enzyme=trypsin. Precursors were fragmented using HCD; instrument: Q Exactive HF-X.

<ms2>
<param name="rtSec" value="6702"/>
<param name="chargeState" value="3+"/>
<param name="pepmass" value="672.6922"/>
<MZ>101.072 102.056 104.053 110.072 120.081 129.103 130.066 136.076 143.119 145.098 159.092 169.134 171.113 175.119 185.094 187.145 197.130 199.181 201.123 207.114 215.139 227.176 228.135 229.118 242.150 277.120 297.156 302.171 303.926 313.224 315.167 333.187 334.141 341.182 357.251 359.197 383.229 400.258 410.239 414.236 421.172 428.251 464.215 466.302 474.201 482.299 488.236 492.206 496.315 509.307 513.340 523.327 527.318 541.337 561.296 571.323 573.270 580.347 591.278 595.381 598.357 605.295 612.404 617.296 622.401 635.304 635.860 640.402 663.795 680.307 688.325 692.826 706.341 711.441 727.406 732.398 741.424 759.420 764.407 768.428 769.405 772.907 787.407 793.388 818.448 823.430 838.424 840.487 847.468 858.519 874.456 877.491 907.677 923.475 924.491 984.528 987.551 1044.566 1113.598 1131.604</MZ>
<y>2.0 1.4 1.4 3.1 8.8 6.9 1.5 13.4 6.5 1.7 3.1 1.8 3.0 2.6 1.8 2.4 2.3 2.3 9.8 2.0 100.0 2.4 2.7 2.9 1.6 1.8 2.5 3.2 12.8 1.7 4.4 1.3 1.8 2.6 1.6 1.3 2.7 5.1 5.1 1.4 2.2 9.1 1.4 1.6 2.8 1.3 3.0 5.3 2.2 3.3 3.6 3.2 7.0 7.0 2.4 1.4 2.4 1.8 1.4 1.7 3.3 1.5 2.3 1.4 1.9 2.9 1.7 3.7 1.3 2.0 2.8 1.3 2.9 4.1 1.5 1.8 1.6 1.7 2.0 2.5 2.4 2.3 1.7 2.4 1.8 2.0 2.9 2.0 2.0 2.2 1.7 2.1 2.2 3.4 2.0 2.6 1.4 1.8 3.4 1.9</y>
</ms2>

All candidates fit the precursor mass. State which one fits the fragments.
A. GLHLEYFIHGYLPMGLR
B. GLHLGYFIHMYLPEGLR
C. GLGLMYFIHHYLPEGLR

C, which is GLGLMYFIHHYLPEGLR. Count of matched b and y ions: 3 for A, 5 for B and 10 for C.

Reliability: firm, 99%
Interpreted peaks: immonium E at 102.056; immonium M at 104.053; immonium H at 110.072; immonium F at 120.081; immonium Y at 136.076; a2 at 143.119; b2 at 171.113; y1 at 175.119; b3 at 228.135; y9²⁺ at 561.296; y5 at 571.323; y12²⁺ at 772.907; y13²⁺ at 838.424; y7 at 847.468; y15²⁺ at 923.475; y8 at 984.528
Probably mixed in: LGGSLIVAFEGSPV, 2+, precursor 673.37. Ions: y2 at 215.139; y3 at 302.171; b4 at 315.167; b5 at 428.251; y5 at 488.236; b6 at 541.337; y6 at 635.304; b7 at 640.402; y7 at 706.341; b8 at 711.441; b10 at 987.551; b12 at 1131.604